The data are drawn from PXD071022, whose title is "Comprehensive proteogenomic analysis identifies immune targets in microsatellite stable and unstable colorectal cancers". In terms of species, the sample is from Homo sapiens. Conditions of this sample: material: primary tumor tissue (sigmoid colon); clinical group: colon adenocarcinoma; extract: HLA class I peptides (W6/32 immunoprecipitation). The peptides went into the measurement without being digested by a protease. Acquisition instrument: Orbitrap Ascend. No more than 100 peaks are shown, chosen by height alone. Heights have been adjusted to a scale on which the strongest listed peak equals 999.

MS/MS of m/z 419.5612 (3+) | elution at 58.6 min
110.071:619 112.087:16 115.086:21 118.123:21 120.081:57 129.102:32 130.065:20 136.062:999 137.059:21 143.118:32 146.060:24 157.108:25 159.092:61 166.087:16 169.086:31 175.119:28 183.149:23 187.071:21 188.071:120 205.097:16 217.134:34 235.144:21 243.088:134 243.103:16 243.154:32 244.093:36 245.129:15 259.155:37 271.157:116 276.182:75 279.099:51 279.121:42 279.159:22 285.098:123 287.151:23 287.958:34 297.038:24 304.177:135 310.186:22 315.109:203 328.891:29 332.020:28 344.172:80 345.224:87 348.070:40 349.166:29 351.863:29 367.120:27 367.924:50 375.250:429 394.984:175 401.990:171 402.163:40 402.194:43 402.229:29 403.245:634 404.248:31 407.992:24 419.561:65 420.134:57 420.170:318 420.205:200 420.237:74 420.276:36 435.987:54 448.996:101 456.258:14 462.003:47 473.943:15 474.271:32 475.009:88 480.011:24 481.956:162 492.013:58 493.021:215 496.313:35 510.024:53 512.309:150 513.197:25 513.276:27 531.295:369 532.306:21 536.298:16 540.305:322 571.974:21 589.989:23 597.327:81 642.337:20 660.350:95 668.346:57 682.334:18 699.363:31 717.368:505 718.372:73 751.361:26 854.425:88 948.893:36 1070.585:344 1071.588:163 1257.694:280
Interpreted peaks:
110.071 → imm. H
112.087 → imm. R-NH3
120.081 → imm. F
159.092 → imm. W
187.071 → GE internal
205.097 → y1
244.093 → GEG internal
276.182 → a2
287.151 → b2-NH3
304.177 → b2
344.172 → y2-NH3
375.250 → a3
403.245 → b3
404.248 → b3 isotope
419.561 → precursor(3+)
456.258 → EGLR internal
512.309 → a4
540.305 → b4
597.327 → b5
642.337 → y5-H2O
660.350 → y5
699.363 → y6-H2O
717.368 → y6
718.372 → y6 isotope
854.425 → y7
Peptide candidates: {"RFVHGEGLRW": "very high"}
PTMs: none | Molecular formula: C58H85N19O13 | Share of listed intensity explained: 37% | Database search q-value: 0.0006 | Source protein: Translocator protein (TSPO, P30536) | Location: 24-33 | Taxon: Homo sapiens | Measured neutral mass: 1255.662 Da | Residues the ladder does not order: R1-F2, E6-R9